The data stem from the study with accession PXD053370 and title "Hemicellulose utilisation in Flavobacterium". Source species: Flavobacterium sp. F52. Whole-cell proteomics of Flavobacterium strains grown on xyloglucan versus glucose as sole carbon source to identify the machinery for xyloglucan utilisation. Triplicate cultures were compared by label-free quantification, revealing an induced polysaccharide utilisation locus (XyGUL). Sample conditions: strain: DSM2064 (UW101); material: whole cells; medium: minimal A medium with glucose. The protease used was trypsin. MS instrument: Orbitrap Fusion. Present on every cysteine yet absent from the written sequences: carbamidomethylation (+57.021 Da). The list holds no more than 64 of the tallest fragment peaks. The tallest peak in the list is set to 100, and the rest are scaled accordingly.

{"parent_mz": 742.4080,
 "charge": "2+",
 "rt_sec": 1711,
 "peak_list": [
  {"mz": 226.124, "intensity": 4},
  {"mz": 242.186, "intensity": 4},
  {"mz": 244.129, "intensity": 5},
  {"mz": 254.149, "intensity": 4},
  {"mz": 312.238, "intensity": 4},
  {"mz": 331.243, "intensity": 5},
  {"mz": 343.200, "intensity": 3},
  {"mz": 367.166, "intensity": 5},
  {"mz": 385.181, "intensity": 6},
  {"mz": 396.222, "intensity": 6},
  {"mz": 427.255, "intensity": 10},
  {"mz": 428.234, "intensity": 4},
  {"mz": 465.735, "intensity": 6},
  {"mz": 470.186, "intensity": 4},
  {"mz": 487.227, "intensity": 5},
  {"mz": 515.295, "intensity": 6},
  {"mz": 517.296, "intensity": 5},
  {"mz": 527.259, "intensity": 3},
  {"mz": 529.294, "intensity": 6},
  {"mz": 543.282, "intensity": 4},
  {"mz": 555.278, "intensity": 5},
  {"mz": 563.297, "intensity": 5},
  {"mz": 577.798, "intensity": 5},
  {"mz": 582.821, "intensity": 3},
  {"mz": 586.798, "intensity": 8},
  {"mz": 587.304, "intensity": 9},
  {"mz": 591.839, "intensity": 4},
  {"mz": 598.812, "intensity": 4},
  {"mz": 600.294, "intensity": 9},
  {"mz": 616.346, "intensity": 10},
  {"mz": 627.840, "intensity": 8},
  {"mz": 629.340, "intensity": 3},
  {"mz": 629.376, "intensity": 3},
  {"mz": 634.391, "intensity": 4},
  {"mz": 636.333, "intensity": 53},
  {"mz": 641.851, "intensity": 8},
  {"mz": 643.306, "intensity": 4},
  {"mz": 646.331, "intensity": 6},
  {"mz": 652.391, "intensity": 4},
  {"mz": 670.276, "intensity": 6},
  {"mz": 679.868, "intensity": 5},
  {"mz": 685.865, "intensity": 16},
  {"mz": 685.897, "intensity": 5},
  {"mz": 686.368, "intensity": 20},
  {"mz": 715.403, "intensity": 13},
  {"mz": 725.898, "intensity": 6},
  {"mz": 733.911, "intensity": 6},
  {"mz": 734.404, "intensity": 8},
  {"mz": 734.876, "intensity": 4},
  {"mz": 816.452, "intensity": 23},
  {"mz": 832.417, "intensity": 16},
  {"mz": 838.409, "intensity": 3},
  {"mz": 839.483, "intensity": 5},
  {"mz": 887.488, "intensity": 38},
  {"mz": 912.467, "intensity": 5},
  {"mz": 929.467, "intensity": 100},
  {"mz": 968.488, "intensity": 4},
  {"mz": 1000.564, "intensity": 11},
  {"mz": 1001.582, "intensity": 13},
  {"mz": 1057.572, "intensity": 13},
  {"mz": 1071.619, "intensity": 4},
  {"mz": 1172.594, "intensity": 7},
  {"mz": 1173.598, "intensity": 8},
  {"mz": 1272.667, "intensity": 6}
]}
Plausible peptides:
  LVVDKPWEEGALK	0.50
  LVVDKPWEEGAIK	0.50
Fragment annotation for the leading candidate: 242.186 is y2-H2O, 244.129 is int. DK, 427.255 is b4, 517.296 is y5, 527.259 is int. DKPW, 529.294 is y9++, 577.798 is y10-H2O++, 586.798 is y10++, 587.304 is y10++ isotope, 634.391 is b6-H2O, 636.333 is y11++, 646.331 is y6, 652.391 is b6, 670.276 is int. PWEEGA, 685.865 is y12++, 686.368 is y12++ isotope, 832.417 is y7, 929.467 is y8, 1057.572 is y9, 1172.594 is y10, 1173.598 is y10 isotope